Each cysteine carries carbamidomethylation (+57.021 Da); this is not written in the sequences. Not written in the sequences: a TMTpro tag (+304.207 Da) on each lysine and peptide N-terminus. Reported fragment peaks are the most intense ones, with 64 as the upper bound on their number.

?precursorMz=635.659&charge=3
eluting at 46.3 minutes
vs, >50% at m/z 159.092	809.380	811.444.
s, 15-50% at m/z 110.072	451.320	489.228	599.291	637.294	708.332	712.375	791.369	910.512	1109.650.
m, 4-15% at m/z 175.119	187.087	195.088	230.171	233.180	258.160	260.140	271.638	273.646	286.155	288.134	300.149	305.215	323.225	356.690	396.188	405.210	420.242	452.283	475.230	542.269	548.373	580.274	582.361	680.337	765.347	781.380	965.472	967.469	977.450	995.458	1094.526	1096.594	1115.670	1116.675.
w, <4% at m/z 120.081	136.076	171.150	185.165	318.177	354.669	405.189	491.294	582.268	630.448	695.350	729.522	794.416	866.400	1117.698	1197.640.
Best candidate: DCGATWVVLGHSE(me)R (90%)
Modified residues: methylation on E13 | Calculated mass: 1903.9535 Da | Explained intensity: 76% | Bonds covered: 13 of 13 | Protein: Triosephosphate isomerase (TPI1, P60174) | Protein positions: 86-99 | Species: Homo sapiens | Measured neutral mass: 1903.955 Da
Labelled peaks:
110.072 imm H
159.092 imm W
175.119 y1
195.088 int GH
258.160 int WV-CO
260.140 int TW-CO
271.638 y4(2+)
286.155 int WV
288.134 int TW
300.149 y5(2+)
305.215 intact tag
318.177 y2
356.690 y6(2+)
405.210 y3
420.242 b1
542.269 y4
580.274 b2
582.268 y5-NH3
599.291 y5
637.294 b3
680.337 a4
695.350 y6-NH3
708.332 b4
712.375 y6
781.380 a5
791.369 b5-H2O
794.416 y7-NH3
809.380 b5
811.444 y7
910.512 y8
967.469 a6
977.450 b6-H2O
995.458 b6
1094.526 b7
1096.594 y9
1197.640 y10

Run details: The material is from Homo sapiens. Sample details: material: cells; health: childhood B cell precursor acute lymphoblastic leukemia; extract: soluble protein after heat treatment; fraction: 55. Cleaved with trypsin. Fragmentation: HCD; instrument: Q Exactive HF.